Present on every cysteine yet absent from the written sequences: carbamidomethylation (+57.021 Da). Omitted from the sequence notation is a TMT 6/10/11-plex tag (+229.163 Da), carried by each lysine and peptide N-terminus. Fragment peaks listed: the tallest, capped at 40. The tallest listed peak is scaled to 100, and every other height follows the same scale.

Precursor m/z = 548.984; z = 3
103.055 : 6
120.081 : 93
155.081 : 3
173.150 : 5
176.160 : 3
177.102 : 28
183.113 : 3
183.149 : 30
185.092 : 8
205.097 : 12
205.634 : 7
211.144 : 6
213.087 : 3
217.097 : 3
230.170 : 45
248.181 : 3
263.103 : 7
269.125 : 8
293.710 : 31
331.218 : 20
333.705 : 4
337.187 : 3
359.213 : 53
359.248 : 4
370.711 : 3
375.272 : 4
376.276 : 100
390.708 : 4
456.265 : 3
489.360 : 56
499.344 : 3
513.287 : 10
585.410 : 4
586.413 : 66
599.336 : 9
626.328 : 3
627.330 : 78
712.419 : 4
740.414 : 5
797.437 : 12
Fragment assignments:
mz,ion
376.276,y1 +K
489.360,y2 +L
586.413,y3 +P
293.710,y3^2+
359.213,b1 +E
456.265,b2 +P
513.287,b3 +G
627.330,b4 +N
740.414,b5 +L
797.437,b6 +G
359.248,y1-NH3
331.218,a1
599.336,a4
712.419,a5
155.081,int PG
177.102,int GF-CO
183.149,int PL-CO
185.092,int DP-CO
205.097,int GF
211.144,int PL
213.087,int DP
263.103,int FD
269.125,int PGN
120.081,immonium F
230.170,tag ion
First choice: EPGNLGFDPLK
Certainty: 99%
Also possible: n/a
Matched intensity: 92%; Bonds covered: 9 of 10; Measured neutral mass: 1643.930 Da

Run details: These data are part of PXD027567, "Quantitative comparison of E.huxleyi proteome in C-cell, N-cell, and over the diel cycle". Species: Emiliania huxleyi. Proteolytic enzyme: trypsin. Measured on Q Exactive HF (HCD).